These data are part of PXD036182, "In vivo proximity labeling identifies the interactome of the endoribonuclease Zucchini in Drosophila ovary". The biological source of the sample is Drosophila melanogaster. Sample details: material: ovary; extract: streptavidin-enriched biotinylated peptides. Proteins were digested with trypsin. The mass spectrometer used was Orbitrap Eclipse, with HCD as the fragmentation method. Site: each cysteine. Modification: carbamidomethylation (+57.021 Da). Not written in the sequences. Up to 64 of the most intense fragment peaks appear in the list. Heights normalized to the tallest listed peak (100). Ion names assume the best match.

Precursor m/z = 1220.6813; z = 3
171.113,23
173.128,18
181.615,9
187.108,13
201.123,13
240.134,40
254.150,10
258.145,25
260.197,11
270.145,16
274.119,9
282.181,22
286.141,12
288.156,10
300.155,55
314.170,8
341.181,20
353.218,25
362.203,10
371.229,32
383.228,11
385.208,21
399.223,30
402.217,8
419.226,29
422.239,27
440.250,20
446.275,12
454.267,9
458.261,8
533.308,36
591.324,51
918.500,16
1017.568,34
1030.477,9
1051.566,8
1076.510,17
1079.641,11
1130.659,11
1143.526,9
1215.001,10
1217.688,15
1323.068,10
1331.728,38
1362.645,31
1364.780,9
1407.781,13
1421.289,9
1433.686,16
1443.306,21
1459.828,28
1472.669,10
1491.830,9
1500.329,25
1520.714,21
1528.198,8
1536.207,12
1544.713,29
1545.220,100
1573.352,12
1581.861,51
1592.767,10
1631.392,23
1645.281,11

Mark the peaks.
internal ATP (270.145), internal ADV (286.141), b3 (300.155), internal DVV (314.170), a4 (371.229), internal ADVV (385.208), b4 (399.223), y3-NH3 (402.217), y5 (591.324), y8 (918.500), y9 (1017.568), b10-NH3 (1030.477), b19^2 (1051.566), y19^2 (1079.641), y10 (1130.659), b11-H2O (1143.526), p-NH3^3 (1215.001), y11 (1217.688), y12 (1331.728), y25^2 (1407.781), b26^2 (1421.289), y26^2 (1443.306), y13 (1459.828), y27-NH3^2 (1491.830), y27^2 (1500.329), y28-NH3^2 (1573.352), y28^2 (1581.861), y29^2 (1631.392)

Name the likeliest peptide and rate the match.
IADVVYNASNNELVRTKTLVKNSIVVIDATPFR
Chance of being right: 99%

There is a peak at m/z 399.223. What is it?
m/z 399.223 is due to b4, that is, the first 4 residues (IADV), charge 1+.

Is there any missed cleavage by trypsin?
3, after R15, K17 and K21.

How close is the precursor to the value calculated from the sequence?
The theoretical m/z is 1220.6755, which gives an error of +4.8 ppm.

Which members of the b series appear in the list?
b3, b4, b19 and b26.